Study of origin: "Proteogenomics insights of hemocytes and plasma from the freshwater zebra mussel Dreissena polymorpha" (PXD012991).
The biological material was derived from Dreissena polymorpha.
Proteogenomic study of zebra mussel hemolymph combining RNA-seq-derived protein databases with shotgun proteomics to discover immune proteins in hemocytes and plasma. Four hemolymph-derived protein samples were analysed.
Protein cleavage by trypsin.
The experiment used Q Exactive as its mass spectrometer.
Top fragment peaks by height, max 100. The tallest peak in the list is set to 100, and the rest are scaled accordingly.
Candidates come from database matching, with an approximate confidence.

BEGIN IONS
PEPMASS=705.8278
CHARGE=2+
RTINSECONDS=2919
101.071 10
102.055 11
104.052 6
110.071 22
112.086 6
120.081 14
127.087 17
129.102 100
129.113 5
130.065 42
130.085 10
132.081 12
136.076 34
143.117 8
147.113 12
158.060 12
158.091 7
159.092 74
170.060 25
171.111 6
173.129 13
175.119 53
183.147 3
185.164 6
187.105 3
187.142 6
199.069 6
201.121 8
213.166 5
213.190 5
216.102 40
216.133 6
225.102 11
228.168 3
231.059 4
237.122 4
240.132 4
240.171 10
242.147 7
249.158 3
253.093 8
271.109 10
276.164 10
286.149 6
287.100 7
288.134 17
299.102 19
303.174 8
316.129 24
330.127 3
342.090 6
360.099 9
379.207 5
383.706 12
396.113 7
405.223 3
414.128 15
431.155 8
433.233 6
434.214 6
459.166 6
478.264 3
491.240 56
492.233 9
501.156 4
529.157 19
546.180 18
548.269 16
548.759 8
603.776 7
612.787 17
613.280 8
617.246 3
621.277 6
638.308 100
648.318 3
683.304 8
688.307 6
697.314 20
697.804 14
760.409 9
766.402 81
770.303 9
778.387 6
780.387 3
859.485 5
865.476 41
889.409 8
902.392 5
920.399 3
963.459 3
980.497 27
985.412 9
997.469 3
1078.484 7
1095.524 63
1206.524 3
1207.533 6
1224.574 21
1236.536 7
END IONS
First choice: WEDDVKFGMQR (0.99)
Elemental formula: C62H91N17O19S
Mass error: +0.9 ppm
Intensity explained: 53%
Cleavages seen: 10 of 10
Observed mass: 1409.641 Da
Residues whose order the peaks leave open: none
Peak annotations: 101.071 is immonium Q; 102.055 is immonium E; 104.052 is immonium M; 112.086 is immonium R-NH3; 120.081 is immonium F; 129.113 is immonium R; 158.091 is y1-NH3; 159.092 is immonium W; 175.119 is y1; 228.168 is int. VK; 231.059 is int. DD; 286.149 is y2-NH3; 288.134 is a2; 303.174 is y2; 316.129 is b2; 330.127 is int. DDV; 383.706 is y6++; 431.155 is b3; 433.233 is y7++; 434.214 is y3; 491.240 is y4; 546.180 is b4; 548.269 is y9++; 603.776 is y10-H2O++; 612.787 is y10++; 621.277 is y5-NH3; 638.308 is y5; 697.314 is parent-NH3++; 766.402 is y6; 865.476 is y7; 902.392 is b7-H2O; 963.459 is y8-NH3; 980.497 is y8; 1078.484 is y9-NH3; 1095.524 is y9; 1207.533 is y10-NH3; 1224.574 is y10; 1236.536 is b10